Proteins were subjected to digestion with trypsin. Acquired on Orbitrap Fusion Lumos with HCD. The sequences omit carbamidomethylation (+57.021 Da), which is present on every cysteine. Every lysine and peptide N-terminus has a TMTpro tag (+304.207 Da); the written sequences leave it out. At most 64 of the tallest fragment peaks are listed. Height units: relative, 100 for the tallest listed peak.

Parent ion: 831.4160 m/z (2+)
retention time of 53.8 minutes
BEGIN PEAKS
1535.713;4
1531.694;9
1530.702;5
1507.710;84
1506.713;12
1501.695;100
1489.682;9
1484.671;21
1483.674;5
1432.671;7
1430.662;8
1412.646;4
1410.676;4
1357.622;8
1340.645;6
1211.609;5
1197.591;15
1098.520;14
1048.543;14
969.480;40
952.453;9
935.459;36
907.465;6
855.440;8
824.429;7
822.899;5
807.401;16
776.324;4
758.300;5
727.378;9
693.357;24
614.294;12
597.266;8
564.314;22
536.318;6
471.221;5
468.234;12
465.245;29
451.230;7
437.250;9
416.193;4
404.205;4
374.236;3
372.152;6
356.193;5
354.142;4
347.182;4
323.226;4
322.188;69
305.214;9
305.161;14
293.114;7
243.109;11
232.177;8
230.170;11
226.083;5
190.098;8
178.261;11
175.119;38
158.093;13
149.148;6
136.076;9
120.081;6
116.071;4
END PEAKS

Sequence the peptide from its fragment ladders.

Precursor m/z = 831.4160, charge = 2+, neutral mass = 1660.817 Da.

y ladder as read from the C-terminus, with water plus a proton (19.018) as the base:
y1 175.119: +156.101 = R
y2 322.188: +147.069 = F
y3 451.230: +129.042 = E
y4 614.294: +163.064 = Y
y5 727.378: +113.084 = L/I
y6 855.440: +128.062 = Q
y7 969.480: +114.040 = N
y8 1098.520: +129.040 = E
y9 1197.591: +99.071 = V
Step from the last y ion to MH+: 464.23 = C(+57.02) with the terminal +304.21

b-ion ladder, read starting at the N-terminus, from a single proton (1.007):
b1 465.245: +464.238 = C(+57.02) with the terminal +304.21
b2 564.314: +99.069 = V
b3 693.357: +129.043 = E
b4 807.401: +114.044 = N
b5 935.459: +128.058 = Q
b6 1048.543: +113.084 = L/I
b7 1211.609: +163.066 = Y
b8 1340.645: +129.036 = E
From the end of the b ladder to the whole peptide (MH+, less water): 303.17 = a gap, perhaps F + R

The match is the peptide CVENQIYEFR. Its calculated mass is 1660.820 Da. Telling L from I takes more than these masses.

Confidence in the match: firm
Assigned peaks: y1 (175.119) | y2 (322.188) | y3 (451.230) | y4 (614.294) | y5 (727.378) | y6 (855.440) | y7 (969.480) | y8 (1098.520) | y9 (1197.591) | b1 (465.245) | b2 (564.314) | b3 (693.357) | b4 (807.401) | b5 (935.459) | b6 (1048.543) | b7 (1211.609) | b8 (1340.645) | y1-NH3 (158.093) | y2-NH3 (305.161) | y4-NH3 (597.266) | y7-NH3 (952.453) | a1 (437.250) | a2 (536.318) | a5 (907.465) | p-NH3^2 (822.899) | internal NQ (243.109) | internal YE (293.114) | internal ENQ-H2O (354.142) | internal NQI (356.193) | internal ENQ (372.152) | internal VENQ (471.221) | immonium F (120.081) | immonium Y (136.076) | cleaved tag (305.214)